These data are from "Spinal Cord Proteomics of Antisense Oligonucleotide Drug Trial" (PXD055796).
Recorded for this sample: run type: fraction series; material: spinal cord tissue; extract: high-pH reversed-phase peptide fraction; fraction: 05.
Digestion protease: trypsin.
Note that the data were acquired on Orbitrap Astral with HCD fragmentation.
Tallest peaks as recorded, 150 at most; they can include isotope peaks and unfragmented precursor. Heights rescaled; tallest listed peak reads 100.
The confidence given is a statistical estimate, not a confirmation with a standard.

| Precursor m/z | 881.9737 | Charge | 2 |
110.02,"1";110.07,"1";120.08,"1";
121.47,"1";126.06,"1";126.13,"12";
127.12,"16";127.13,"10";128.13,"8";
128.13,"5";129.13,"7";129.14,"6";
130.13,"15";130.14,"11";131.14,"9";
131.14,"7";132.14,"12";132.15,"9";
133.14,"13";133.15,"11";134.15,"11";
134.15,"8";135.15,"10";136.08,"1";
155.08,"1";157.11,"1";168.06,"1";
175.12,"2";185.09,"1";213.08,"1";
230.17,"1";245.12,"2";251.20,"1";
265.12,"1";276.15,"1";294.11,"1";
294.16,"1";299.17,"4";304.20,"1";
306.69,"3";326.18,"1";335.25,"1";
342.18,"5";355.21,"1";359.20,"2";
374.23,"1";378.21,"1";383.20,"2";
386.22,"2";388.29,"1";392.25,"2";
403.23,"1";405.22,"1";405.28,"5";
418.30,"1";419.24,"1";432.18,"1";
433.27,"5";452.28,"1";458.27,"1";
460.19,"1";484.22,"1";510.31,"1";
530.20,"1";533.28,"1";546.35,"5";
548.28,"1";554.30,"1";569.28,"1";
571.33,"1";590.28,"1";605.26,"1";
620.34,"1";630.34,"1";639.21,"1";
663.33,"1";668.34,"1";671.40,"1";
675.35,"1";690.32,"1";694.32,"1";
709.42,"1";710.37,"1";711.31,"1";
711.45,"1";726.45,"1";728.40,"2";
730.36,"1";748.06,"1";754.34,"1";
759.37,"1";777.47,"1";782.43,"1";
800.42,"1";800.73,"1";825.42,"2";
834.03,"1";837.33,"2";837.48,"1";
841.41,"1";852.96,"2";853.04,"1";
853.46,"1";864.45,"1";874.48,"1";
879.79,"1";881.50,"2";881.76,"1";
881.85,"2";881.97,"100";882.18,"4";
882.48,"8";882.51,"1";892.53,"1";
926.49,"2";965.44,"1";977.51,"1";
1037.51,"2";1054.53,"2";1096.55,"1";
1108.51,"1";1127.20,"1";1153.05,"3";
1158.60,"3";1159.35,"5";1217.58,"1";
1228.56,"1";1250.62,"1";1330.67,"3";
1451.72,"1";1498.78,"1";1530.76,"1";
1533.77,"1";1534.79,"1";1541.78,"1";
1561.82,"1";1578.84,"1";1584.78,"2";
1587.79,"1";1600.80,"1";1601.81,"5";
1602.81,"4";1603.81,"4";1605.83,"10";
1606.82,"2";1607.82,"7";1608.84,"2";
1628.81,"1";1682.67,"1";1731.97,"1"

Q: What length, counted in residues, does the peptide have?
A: Peptide length = 12 residues.

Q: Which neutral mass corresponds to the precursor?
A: Using (m/z − 1.00728) × 2, the mass is 1761.933 Da.

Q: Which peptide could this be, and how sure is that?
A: (tmtpro)-QIYQTYGFVPSR
How sure: confident
Not ruled out: n/a

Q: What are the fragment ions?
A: imm(F) 120.08; reporter 126.13; reporter 127.12; reporter 127.13; reporter 128.13; reporter 128.13; reporter 129.13; reporter 129.14; reporter 130.13; reporter 130.14; reporter 131.14; reporter 131.14; reporter 132.14; reporter 132.15; reporter 133.14; reporter 133.15; reporter 134.15; reporter 134.15; reporter 135.15; imm(Y) 136.08; y1-H2O 157.11; y1 175.12; y2-NH3 245.12; y3-NH3 342.18; y3 359.20; a1 405.28; b1 433.27; y4 458.27; b2 546.35; b3 709.42; y7 825.42; b4 837.48; precursor++ 881.97; precursor++ M+1 882.48; y9-NH3 1037.51; y9 1054.53; b7 1158.60; y10 1217.58; y11 1330.67

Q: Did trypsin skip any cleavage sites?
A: The peptide contains none.

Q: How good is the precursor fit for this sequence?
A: Calculation gives m/z 881.9760, hence an error of -2.6 ppm.

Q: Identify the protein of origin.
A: Heat shock 70 kDa protein 13 (HSPA13, P48723), residues 270 to 281.

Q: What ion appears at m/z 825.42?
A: That's y7 at m/z 825.42, in other words the last 7 residues (YGFVPSR), charge 1+.